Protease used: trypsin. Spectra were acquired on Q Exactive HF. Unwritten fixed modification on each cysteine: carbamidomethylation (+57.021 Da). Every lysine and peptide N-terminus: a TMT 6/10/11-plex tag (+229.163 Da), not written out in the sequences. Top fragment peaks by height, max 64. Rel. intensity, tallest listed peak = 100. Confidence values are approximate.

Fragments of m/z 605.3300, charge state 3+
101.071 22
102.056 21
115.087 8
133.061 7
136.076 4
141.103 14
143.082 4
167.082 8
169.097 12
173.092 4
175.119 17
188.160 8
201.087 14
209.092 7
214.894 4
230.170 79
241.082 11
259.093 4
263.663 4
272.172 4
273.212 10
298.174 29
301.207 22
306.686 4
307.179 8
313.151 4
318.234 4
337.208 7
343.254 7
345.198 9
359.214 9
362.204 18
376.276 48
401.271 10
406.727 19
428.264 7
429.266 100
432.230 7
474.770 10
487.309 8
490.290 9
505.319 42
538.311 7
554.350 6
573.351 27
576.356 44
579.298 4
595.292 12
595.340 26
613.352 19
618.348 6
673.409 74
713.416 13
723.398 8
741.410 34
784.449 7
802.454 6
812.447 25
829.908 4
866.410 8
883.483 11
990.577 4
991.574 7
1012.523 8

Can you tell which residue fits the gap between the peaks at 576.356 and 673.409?
The spacing of 97.053 matches proline (P), whose residue mass is 97.053.

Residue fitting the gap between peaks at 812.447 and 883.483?
Observed 71.036, residue mass 71.037, matched to alanine (A).

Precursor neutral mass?
Using (m/z − 1.00728) × 3, the mass is 1812.968 Da.

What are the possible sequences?
AQPSQAAEEPAEK [near certain]

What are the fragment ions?
imm Q (101.071), imm E (102.056), int(AA-CO) (115.087), int(PA-CO) (141.103), int(AA) (143.082), int(PA) (169.097), int(AE-CO) (173.092), int(AE) (201.087), intact tag (230.170), int(EE-H2O) (241.082), int(EE) (259.093), a1 (273.212), b1 (301.207), int(QPS) (313.151), y4++ (337.208), y1 (376.276), a2 (401.271), b2 (429.266), y2-H2O (487.309), y2 (505.319), y3 (576.356), b4-H2O (595.340), b4 (613.352), y4 (673.409), a5 (713.416), b5-H2O (723.398), b5 (741.410), a6 (784.449), y5 (802.454), b6 (812.447), b7 (883.483), b8 (1012.523)

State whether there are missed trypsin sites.
No missed sites.

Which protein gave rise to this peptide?
Proteasome subunit alpha type-1 (Psma1, Q9R1P4), residues 244 to 256.

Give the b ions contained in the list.
b1, b2, b4, b5, b6, b7 and b8.